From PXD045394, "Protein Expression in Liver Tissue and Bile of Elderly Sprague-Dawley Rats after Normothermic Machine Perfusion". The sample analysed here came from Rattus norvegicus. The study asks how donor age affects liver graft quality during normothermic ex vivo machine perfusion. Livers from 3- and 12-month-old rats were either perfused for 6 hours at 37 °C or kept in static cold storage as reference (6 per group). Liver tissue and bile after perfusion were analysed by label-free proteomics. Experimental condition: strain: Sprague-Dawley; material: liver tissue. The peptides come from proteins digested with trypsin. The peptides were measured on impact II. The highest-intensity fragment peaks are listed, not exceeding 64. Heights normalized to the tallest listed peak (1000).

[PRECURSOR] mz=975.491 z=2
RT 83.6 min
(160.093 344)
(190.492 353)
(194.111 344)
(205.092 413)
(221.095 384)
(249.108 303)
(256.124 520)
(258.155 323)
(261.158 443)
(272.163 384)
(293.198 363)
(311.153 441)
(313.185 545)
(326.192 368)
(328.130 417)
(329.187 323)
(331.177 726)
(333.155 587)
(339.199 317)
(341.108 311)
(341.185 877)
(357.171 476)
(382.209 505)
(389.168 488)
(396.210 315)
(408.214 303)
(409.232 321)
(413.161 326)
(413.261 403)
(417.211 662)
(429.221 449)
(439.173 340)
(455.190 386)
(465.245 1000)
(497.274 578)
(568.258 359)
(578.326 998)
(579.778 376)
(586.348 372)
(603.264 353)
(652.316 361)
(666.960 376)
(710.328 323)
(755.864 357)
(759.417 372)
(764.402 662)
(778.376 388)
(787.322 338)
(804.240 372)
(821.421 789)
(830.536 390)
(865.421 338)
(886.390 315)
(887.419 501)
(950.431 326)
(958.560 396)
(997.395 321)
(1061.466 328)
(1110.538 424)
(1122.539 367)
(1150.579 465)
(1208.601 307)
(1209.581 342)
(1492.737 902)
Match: TAVSVGVQGSGWGWLGFNK (confidence 90%)
Modified residues: none; Calculated mass: 1948.9795 Da; Matched intensity: 25%; Bond coverage: 8 of 18; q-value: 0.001; Protein's organism: Rattus norvegicus; Neutral mass: 1948.967 Da; Cleavage: one end was not made by the enzyme; Order not fixed by the main ion series: T1-V3, S4-V5, G6-Q8, G9-W12, G16-F17, N18-K19
What each peak is: y2 261.158, y4 465.245, y5 578.326, y6 764.402, y7 821.421, y11 1208.601, y14 1492.737, b3 272.163, b4-H2O 341.185, b6-H2O 497.274